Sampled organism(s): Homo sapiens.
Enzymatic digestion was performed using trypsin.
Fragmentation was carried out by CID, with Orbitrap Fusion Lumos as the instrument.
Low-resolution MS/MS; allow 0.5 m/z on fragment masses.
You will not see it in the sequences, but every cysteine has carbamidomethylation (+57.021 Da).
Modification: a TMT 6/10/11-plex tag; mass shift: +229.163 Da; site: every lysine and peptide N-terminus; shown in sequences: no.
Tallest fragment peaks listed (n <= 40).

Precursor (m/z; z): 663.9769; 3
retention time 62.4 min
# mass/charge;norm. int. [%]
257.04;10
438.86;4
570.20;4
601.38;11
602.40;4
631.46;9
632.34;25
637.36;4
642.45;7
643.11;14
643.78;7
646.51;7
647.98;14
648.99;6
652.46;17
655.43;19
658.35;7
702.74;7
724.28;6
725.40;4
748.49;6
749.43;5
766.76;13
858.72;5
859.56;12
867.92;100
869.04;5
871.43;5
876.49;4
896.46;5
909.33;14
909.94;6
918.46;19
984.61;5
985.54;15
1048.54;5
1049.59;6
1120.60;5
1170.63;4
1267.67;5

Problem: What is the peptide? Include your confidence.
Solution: EELFQGDAFHQSDTH
Confidence: 0.99

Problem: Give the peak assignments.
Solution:
257.04 → y2+
570.20 → y5-NH3+
601.38 → b3+
602.40 → b3+ 13C
724.28 → y6+
748.49 → b4+
766.76 → b11++
859.56 → b5-NH3+
871.43 → y7+
876.49 → b5+
909.33 → b14-H2O++ or b14-NH3++
1048.54 → b7+